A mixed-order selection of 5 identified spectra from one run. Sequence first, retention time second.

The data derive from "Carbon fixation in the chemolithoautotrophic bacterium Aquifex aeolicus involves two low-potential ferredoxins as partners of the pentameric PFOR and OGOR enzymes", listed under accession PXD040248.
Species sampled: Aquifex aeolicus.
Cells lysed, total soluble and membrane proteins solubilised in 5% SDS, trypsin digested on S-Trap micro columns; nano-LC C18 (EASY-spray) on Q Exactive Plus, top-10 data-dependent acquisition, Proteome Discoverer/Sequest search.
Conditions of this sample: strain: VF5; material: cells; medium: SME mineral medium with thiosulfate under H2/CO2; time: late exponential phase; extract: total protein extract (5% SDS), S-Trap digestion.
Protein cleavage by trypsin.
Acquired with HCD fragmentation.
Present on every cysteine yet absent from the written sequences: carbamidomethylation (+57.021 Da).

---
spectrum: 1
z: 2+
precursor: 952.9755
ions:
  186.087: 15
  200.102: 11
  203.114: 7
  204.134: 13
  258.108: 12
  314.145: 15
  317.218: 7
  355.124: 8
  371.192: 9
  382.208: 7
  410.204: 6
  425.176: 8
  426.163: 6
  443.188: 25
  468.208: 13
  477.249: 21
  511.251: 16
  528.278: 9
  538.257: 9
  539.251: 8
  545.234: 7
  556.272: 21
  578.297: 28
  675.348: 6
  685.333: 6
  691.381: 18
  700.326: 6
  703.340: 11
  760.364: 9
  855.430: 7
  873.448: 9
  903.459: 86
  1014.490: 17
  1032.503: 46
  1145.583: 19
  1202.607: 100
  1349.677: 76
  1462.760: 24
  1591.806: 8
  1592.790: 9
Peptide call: GGAQELFGIEPDITCLGK
Estimated confidence: confident
Other possibilities: n/a
What each peak is:
204.134	y2
317.218	y3
477.249	y4
578.297	y5
691.381	y6
903.459	y8
1032.503	y9
1145.583	y10
1202.607	y11
1349.677	y12
675.348	y12(2+)
1462.760	y13
1591.806	y14
186.087	b3
314.145	b4
443.188	b5
556.272	b6
703.340	b7
760.364	b8
873.448	b9
1014.490	y9-18
425.176	b5-18
426.163	b5-17
538.257	b6-18
539.251	b6-17
685.333	b7-18
855.430	b9-18
528.278	a6
200.102	int(AQ)
258.108	int(QE)
371.192	int(QEL)
Elution time: 135.0 minutes

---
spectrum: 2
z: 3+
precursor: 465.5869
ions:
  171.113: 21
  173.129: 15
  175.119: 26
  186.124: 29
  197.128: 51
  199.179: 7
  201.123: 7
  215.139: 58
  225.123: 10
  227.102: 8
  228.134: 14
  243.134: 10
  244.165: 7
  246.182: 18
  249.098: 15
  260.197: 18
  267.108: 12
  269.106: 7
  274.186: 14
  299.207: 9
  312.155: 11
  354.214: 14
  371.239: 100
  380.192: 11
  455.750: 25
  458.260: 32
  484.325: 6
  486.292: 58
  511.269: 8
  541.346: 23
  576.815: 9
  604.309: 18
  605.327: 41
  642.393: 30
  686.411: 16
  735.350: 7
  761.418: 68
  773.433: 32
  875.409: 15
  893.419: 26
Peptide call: ELIEHMTGLPVR
Estimated confidence: confident
Other possibilities: n/a
What each peak is:
175.119	y1
274.186	y2
371.239	y3
186.124	y3(2+)
484.325	y4
541.346	y5
642.393	y6
773.433	y7
455.750	y8(2+)
576.815	y10(2+)
243.134	b2
354.214	y3-17
511.269	y9-18(2+)
225.123	b2-18
604.309	b5-18
735.350	b6-18
893.419	b8-18
215.139	a2
197.128	int(PV)
249.098	int(EH-18)
267.108	int(EH)
269.106	int(HM)
380.192	int(IEH)
Looks chimeric with: GLGVFPDVK/2 at m/z 466.27, with b2 171.113, b3 228.134, y2 246.182, y4 458.260, y5 605.327, y7 761.418
Elution time: 98.8 minutes

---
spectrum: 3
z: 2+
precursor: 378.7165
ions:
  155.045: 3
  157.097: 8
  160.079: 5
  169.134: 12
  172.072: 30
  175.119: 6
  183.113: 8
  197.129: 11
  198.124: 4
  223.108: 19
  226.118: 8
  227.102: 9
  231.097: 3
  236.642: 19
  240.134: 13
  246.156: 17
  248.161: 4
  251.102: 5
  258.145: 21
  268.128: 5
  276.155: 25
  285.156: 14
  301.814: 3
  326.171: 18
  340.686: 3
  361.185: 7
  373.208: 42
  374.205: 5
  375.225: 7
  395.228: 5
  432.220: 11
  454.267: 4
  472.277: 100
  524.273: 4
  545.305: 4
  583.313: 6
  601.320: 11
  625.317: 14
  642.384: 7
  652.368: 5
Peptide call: NGIPVEK
Estimated confidence: confident
Other possibilities: n/a
What each peak is:
276.155	y2
375.225	y3
472.277	y4
236.642	y4(2+)
642.384	y6
172.072	b2
285.156	b3
258.145	y2-18
454.267	y4-18
155.045	b2-17
268.128	b3-17
169.134	int(PV-28)
197.129	int(PV)
326.171	int(PVE)
Elution time: 30.0 minutes

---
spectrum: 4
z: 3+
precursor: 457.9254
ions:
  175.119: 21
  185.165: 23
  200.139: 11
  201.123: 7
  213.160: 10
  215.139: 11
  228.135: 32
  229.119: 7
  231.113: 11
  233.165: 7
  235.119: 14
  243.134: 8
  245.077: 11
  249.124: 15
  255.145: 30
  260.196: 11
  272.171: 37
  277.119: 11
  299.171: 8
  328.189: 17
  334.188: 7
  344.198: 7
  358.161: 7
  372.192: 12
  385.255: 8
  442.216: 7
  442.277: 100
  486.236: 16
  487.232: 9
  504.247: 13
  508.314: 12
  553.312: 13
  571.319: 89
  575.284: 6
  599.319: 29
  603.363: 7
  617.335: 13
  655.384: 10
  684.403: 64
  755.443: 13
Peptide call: EFINLALEGLPR
Estimated confidence: confident
Other possibilities: n/a
What each peak is:
175.119	y1
272.171	y2
385.255	y3
442.277	y4
571.319	y5
684.403	y6
755.443	y7
277.119	b2
504.247	b4
617.335	b5
255.145	y2-17
553.312	y5-18
372.192	b3-18
486.236	b4-18
599.319	b5-18
249.124	a2
200.139	int(IN-28)
215.139	int(LE-28)
228.135	int(IN)
243.134	int(LE)
299.171	int(NLA)
Elution time: 134.4 minutes

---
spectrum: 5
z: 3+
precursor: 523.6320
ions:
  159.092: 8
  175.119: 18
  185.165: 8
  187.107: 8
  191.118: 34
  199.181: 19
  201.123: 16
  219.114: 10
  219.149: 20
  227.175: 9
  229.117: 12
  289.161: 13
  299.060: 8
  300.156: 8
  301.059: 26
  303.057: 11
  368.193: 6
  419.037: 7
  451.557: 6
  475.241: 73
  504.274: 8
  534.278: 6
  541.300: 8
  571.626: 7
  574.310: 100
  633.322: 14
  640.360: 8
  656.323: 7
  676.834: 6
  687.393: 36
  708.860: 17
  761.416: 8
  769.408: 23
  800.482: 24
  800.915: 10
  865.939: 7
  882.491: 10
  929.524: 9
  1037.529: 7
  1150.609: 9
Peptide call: LIEQGVELIVWNR
Estimated confidence: confident
Other possibilities: n/a
What each peak is:
175.119	y1
289.161	y2
475.241	y3
574.310	y4
687.393	y5
800.482	y6
929.524	y7
227.175	b2
541.300	b5
640.360	b6
769.408	b7
882.491	b8
199.181	a2
201.123	int(VE-28)
229.117	int(VE)
159.092	Imm-W
Elution time: 133.8 minutes